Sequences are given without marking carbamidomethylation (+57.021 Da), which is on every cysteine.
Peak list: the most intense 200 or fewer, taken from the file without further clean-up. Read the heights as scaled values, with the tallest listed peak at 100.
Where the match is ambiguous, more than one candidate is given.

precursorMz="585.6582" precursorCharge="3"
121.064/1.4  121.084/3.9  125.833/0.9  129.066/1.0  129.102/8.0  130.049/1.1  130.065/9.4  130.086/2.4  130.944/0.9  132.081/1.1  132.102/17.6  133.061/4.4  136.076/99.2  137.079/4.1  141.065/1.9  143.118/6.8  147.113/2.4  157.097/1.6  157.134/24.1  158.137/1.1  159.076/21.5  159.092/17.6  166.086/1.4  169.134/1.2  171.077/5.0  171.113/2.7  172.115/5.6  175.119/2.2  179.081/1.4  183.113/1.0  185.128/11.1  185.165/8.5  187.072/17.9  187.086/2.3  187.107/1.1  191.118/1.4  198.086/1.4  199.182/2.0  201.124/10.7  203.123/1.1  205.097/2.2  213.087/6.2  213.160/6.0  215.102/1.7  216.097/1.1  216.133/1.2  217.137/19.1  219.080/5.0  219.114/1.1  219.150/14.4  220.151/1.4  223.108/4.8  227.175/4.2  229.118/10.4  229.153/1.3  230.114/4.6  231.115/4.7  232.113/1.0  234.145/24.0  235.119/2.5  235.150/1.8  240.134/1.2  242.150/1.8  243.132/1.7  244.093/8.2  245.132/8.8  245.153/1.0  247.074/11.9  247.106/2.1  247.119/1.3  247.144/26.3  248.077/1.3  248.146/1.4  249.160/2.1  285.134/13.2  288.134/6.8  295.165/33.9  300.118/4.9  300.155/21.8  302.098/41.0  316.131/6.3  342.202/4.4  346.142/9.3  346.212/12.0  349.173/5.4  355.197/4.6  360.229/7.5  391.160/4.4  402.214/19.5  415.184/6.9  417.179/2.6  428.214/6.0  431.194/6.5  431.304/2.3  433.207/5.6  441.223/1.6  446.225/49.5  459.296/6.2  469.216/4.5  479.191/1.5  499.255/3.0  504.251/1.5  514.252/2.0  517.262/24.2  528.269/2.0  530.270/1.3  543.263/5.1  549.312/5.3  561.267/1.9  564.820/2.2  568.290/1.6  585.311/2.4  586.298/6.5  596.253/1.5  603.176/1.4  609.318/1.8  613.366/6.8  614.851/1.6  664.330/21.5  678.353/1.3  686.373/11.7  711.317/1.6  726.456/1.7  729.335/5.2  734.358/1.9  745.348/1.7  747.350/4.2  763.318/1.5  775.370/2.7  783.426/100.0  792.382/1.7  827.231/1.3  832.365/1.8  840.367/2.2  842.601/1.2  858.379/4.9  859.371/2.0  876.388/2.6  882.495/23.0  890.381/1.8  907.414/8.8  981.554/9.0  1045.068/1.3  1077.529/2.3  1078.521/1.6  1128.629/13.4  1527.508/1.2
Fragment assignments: 175.119: y1, 549.312: y4, 686.373: y5, 783.426: y6, 882.495: y7, 981.554: y8, 1128.629: y9, 564.820: y9(2+), 187.072: b2, 302.098: b3, 415.184: b4, 528.269: b5, 609.318: b6-18, 159.076: a2, 300.155: int(ADI), 342.202: int(DIL), 346.212: int(VFV), 360.229: int(LVF), 459.296: int(LVFV)
Leading candidate: DADILVFVVPHQFVR, very high, 99%
Mods: none | Elemental formula: C83H127N21O21 | Precursor mass error: +0.7 ppm | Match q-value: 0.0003 | From protein: Glycerol-3-phosphate dehydrogenase [NAD(+)] (NEMVEDRAFT_v1g211642, A7SFV6) | Neutral mass: 1753.953 Da

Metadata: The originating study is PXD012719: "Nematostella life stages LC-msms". The sample was taken from Nematostella vectensis. Protein digestion was performed with trypsin. Mass spectrometer: Q Exactive. Charge deconvolution was applied to those fragments whose charge was readable.